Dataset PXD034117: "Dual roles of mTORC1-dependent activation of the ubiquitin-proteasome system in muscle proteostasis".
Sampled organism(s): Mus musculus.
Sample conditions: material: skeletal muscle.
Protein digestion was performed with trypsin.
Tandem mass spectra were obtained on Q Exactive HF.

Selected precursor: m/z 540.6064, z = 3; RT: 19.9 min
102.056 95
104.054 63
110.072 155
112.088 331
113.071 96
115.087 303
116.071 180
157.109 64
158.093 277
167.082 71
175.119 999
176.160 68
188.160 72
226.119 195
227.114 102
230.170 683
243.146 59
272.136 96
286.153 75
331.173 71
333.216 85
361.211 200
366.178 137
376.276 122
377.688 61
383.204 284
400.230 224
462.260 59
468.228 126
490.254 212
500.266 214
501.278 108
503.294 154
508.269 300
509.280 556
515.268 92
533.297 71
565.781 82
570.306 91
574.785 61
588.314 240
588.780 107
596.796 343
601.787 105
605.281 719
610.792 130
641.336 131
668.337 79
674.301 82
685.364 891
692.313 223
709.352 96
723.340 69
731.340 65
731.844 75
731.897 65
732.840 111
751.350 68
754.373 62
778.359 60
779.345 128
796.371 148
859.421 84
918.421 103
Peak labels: y1 at 175.119, y3 at 400.230, y4 at 501.278, y5 at 588.314, y6 at 685.364, y9^2+ at 508.269, y10^2+ at 565.781, b1 at 361.211, b2 at 490.254, b3 at 605.281, b4 at 692.313, b5 at 779.345, b6^2+ at 468.228, b9^2+ at 610.792, y1-18 at 157.109, y1-17 at 158.093, y2-17 at 286.153, y3-17 at 383.204, y6-17 at 668.337, b4-18 at 674.301, b6-17 at 918.421, b9-18^2+ at 601.787, a1 at 333.216, a2 at 462.260, a5 at 751.350, PQ internal at 226.119, SSR internal at 331.173, imm(E) at 102.056, imm(M) at 104.054, imm(R-17) at 112.088, intact tag at 230.170
Proposed sequence: [+229.1629]-MEDSSRPSTPQR (high, 99%)
Share of listed intensity explained: 64% | Protein match: Leiomodin-2 (Lmod2, Q3UHZ5) | Protein positions: 511-522 | Taxon: Mus musculus | Precursor neutral mass: 1618.797 Da